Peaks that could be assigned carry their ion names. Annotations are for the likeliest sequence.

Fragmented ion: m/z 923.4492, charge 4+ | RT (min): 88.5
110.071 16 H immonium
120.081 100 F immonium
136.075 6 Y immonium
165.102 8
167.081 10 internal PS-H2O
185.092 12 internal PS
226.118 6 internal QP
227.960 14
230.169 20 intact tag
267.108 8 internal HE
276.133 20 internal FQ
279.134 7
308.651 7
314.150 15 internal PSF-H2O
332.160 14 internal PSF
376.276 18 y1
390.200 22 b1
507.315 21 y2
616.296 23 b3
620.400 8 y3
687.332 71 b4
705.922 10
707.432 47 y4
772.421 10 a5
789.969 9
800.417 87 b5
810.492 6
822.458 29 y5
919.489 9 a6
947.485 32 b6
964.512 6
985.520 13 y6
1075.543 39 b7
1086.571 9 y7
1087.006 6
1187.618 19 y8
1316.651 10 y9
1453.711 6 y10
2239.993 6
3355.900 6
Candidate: [TMT6plex]-C[Carbamidomethyl]PEALFQPSFLGMEAC[Carbamidomethyl]GIHETTYN[Deamidated]SIMK[TMT6plex] - high, 99%
Calculated monoisotopic mass: 3689.7644 Da
Precursor mass error: +0.9 ppm
Protein match: Actin-5C (Act5C, P10987)
Organism: Drosophila melanogaster
Residues the ladder does not order: P2-E3, P8-I18

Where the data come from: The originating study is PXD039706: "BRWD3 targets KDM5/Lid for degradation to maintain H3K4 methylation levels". Organism(s): Drosophila melanogaster. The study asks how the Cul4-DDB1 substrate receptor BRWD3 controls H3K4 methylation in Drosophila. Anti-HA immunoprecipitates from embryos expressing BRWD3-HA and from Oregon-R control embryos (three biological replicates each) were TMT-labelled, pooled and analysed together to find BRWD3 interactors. The sample: material: embryos; time: 18-24 h after egg laying; extract: anti-HA immunoprecipitation; mixed conditions: BRWD3-HA IP and Oregon-R control IP, 3 replicates each. The digesting enzyme was trypsin. Instrument used: Orbitrap Fusion. Fragmentation used: HCD.